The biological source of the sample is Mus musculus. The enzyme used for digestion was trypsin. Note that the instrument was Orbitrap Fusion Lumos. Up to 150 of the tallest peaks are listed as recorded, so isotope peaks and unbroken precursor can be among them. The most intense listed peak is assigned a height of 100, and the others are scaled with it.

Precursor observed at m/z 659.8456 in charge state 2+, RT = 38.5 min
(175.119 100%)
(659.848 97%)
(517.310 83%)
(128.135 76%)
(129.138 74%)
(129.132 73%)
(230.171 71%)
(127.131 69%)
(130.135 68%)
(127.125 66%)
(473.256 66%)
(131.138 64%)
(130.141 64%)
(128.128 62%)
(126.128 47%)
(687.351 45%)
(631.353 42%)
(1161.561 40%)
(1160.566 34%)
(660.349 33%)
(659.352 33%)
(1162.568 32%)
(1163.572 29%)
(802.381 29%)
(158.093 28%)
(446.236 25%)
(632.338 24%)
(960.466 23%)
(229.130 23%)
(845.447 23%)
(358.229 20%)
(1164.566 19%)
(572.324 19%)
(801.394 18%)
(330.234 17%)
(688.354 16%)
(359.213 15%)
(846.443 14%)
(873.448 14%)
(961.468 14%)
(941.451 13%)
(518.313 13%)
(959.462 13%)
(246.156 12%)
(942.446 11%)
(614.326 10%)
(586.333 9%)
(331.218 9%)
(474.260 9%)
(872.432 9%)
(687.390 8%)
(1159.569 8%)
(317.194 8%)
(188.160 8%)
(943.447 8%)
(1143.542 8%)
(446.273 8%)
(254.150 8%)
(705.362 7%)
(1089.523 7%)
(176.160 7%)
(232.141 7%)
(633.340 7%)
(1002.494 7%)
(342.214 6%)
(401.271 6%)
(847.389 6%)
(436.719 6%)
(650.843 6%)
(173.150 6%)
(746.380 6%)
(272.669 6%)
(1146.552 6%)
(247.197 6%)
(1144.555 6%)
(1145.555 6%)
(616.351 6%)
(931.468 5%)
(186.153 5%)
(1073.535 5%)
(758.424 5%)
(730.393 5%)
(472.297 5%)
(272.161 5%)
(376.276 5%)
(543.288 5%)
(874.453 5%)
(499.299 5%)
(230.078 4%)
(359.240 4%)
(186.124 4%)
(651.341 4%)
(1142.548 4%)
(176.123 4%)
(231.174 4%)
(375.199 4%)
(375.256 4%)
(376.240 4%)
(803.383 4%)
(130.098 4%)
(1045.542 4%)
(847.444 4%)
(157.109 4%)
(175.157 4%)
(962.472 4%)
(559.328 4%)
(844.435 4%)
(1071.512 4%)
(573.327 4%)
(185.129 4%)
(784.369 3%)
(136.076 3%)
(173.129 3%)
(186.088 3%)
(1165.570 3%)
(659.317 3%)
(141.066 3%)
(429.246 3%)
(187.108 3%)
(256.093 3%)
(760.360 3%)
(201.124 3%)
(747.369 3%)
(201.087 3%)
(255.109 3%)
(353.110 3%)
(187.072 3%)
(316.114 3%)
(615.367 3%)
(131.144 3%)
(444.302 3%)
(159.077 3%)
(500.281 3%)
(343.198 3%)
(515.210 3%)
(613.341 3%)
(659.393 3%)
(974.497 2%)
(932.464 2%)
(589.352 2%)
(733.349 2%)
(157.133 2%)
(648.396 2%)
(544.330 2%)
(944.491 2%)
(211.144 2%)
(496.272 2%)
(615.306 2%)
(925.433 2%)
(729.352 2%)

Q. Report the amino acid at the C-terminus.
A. That is arginine (R).

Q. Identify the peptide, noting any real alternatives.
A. (tmt)-ELSGAADEAAR
Confidence: 99%

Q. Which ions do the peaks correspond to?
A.
tag reporter 126.13
tag reporter 127.13
tag reporter 127.13
tag reporter 128.13
tag reporter 128.14
tag reporter 129.13
tag reporter 129.14
tag reporter 130.14
tag reporter 130.14
tag reporter 131.14
tag reporter 131.14
y1-H2O 157.11
y1-NH3 158.09
y1 175.12
y1+i 176.12
y2-NH3 229.13
cleaved tag 230.17
cleaved tag+i 231.17
y2 246.16
ADE internal 316.11
y3 317.19
a1 331.22
b1 359.21
a2 444.30
y4 446.24
b2 472.30
b3 559.33
b4 616.35
precursor-H2O(2+) 650.84
precursor-H2O(2+)+i 651.34
a5 659.39
precursor(2+) 659.85
precursor(2+)+i 660.35
b5 687.39
b6 758.42
y8 760.36
y9 847.39
b7 873.45
b7+i 874.45
a8 974.50
b8 1002.49
a9 1045.54
b9 1073.54

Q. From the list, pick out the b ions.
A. b1, b2, b3, b4, b5, b6, b7, b8 and b9.

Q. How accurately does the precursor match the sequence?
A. Since the calculated m/z is 659.8437, the error works out to +3.0 ppm.